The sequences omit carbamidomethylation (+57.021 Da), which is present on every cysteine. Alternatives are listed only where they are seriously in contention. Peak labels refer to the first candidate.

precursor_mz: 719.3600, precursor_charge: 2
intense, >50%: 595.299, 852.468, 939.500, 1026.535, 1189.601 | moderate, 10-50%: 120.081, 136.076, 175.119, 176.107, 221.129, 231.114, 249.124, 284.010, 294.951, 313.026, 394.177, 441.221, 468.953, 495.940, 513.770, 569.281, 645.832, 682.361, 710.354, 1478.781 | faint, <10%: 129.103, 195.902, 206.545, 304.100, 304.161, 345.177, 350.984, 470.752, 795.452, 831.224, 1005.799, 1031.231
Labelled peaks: y1 +R (175.119) | y2 +Q(+0.98) (304.161) | y3 +H (441.221) | y4 +Q (569.281) | y5 +I (682.361) | y6 +L (795.452) | y7 +G (852.468) | y8 +S (939.500) | y9 +S (1026.535) | y9^2+ (513.770) | y10 +Y (1189.601) | y10^2+ (595.299) | y11^2+ +T (645.832) | b2 +FT (249.124) | b2-H2O (231.114) | b3-H2O (394.177) | a2 (221.129) | parent-H2O^2+ (710.354) | SSGL internal (345.177) | immonium F (120.081) | immonium Y (136.076)
ID: FTYSSGLIQHQ(+0.98)R
Confidence: secure
Modified residues: deamidation on Q11
Formula: C64H96N18O20
Calculated mass: 1436.7048 Da
Precursor mass error: +0.4 ppm
Matched intensity: 77%
Bonds covered: 11 of 11
Species: Homo sapiens
Stretches of unproven order: none

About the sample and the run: Source organism: Homo sapiens. Digestion enzyme: trypsin. Which fragmentation method? HCD.